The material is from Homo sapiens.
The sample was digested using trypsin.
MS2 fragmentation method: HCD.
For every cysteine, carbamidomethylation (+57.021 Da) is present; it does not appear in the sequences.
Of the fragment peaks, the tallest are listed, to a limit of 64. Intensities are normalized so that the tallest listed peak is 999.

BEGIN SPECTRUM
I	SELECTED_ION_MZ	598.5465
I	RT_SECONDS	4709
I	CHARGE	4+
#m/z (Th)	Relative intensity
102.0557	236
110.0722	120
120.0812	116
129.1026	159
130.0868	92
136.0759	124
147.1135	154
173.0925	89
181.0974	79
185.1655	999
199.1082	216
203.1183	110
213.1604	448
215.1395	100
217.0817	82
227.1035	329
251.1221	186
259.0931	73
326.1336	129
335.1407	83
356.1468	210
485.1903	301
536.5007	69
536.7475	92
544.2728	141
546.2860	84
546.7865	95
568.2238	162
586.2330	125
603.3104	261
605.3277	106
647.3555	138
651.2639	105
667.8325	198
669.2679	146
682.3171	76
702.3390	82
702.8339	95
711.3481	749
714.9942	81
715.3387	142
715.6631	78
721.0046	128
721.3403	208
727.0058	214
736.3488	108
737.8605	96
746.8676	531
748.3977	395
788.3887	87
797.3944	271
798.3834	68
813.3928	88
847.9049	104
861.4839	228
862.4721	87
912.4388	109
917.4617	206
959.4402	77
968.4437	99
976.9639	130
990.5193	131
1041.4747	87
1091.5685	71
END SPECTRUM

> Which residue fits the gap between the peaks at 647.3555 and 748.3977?
Subtraction gives 101.0422, which matches the residue mass of threonine (T) (101.0477).

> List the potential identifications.
LVPEEETTASENTEITSERQK
Assignment confidence: near certain
Alternative assignments: nothing close

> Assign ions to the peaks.
Imm-E (102.0557) | y1-H2O (129.1026) | y1-NH3 (130.0868) | y1 (147.1135) | TA internal (173.0925) | a2 (185.1655) | PE-CO internal (199.1082) | b2 (213.1604) | IT internal (215.1395) | SE internal (217.0817) | PE internal (227.1035) | EE internal (259.0931) | PEE internal (356.1468) | PEEE internal (485.1903) | y9++ (546.2860) | y9++ isotope (546.7865) | PEEET internal (586.2330) | y10++ (603.3104) | y5 (647.3555) | y11++ (667.8325) | y12-H2O++ (702.3390) | y12-NH3++ (702.8339) | y12++ (711.3481) | y19+++ (727.0058) | y13-H2O++ (737.8605) | y13++ (746.8676) | y6 (748.3977) | y14-H2O++ (788.3887) | y14++ (797.3944) | b7 (798.3834) | y15++ (847.9049) | y7 (861.4839) | y16++ (912.4388) | y17-NH3++ (968.4437) | y17++ (976.9639) | y8 (990.5193) | y18++ (1041.4747) | y9 (1091.5685)

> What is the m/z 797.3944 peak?
The ion at m/z 797.3944 is y14++, corresponding to the last 14 residues (TASENTEITSERQK), charge 2+.